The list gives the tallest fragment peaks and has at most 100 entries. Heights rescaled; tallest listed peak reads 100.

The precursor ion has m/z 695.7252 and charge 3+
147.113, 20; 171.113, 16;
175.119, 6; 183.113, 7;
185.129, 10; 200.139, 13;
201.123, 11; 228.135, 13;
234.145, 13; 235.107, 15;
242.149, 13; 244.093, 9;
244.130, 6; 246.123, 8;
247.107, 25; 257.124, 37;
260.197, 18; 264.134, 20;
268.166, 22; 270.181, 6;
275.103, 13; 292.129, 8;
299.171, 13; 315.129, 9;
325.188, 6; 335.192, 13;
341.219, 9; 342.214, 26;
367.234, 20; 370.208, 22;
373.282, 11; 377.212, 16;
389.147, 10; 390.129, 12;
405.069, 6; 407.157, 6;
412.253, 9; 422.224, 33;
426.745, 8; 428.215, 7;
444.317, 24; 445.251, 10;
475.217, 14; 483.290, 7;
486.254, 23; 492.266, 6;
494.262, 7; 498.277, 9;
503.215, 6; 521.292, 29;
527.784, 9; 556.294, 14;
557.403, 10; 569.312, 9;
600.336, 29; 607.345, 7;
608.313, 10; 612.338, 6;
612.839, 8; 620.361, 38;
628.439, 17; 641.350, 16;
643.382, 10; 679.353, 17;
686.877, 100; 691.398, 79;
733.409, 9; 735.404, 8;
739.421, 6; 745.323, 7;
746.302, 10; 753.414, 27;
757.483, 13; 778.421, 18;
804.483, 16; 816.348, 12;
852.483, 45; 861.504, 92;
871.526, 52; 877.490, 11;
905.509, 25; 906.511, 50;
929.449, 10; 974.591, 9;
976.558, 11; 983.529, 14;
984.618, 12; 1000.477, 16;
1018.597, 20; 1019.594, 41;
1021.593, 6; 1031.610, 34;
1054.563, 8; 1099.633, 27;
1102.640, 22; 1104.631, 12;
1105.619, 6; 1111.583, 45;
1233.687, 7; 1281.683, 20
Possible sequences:
#1 KDELPK(ac)VMAGLGIAVVSTSK	90%
PTMs: acetylation on K6; Chemical formula: C92H161N23O29S; Calculated mass: 2084.1551 Da; Intensity explained: 44%; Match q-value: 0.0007; Order not fixed by the main ion series: K1-D2, E3-L4, P5-K6
Ions assigned: 147.113 = y1, 234.145 = y2, 335.192 = y3, 422.224 = y4, 521.292 = y5, 620.361 = y6, 691.398 = y7, 804.483 = y8, 861.504 = y9, 974.591 = y10, 1031.610 = y11, 1102.640 = y12, 1233.687 = y13, 244.130 = b2, 486.254 = b4, 753.414 = b6, 377.212 = b6^2, 852.483 = b7, 426.745 = b7^2, 983.529 = b8, 492.266 = b8^2, 1054.563 = b9, 527.784 = b9^2, 1111.583 = b10, 556.294 = b10^2, 612.839 = b11^2, 1281.683 = b12, 641.350 = b12^2, 733.409 = b14^2, 735.404 = b6-H2O, 228.135 = internal GLG, 242.149 = internal AGL, 270.181 = internal AVV, 299.171 = internal AGLG, 341.219 = internal GLGI, 367.234 = internal PK(ac)V, 498.277 = internal PK(ac)VM, 569.312 = internal PK(ac)VMA

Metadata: The proteins were cleaved with trypsin. Fragmentation used: HCD.